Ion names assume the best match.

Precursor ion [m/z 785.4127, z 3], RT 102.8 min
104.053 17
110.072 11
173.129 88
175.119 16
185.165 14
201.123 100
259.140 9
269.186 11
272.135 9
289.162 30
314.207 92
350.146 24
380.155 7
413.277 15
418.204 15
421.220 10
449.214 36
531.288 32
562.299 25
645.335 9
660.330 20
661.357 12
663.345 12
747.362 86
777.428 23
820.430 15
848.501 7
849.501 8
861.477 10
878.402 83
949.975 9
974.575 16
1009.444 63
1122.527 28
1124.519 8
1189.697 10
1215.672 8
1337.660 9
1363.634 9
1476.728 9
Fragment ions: y1 at 175.119, y2 at 289.162, y3 at 418.204, y4 at 531.288, y5 at 660.330, y6 at 747.362, y7 at 878.402, y8 at 1009.444, y9 at 1122.527, b2 at 201.123, b3 at 314.207, b4 at 413.277, b8 at 861.477, b9 at 974.575, y2-17 at 272.135, y11-17 at 1363.634, y12-17 at 1476.728, b11-17 at 1215.672, a2 at 173.129, int. TR[Deamidated] at 259.140, int. PDH at 350.146, int. VPDH at 449.214, int. PDHVI at 562.299, int. PDHVIT at 663.345, M immonium at 104.053, H immonium at 110.072
Suggested sequence: SLLVPDHVITR[Deamidated]LMMSELENR
Posterior probability: 99%
Modified residues: citrullination on R11
Formula: C101H172N28O32S2
Precursor mass error: +1.2 ppm
Explained intensity: 85%
Cleavages seen: 14 of 19
Source protein: Adenylate kinase 4, mitochondrial (AK4, P27144)
Residues: 61-80
Protein's organism: Homo sapiens
Precursor neutral mass: 2353.216 Da
Stretches of unproven order: S1-L2, P5-V8, T10-R11

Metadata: Sample source (organism): Homo sapiens. Conditions of this sample: material: kidney tissue; method: LC-MS/MS, Q Exactive HF. The proteins had been digested by trypsin. The peptide ions were fragmented by HCD.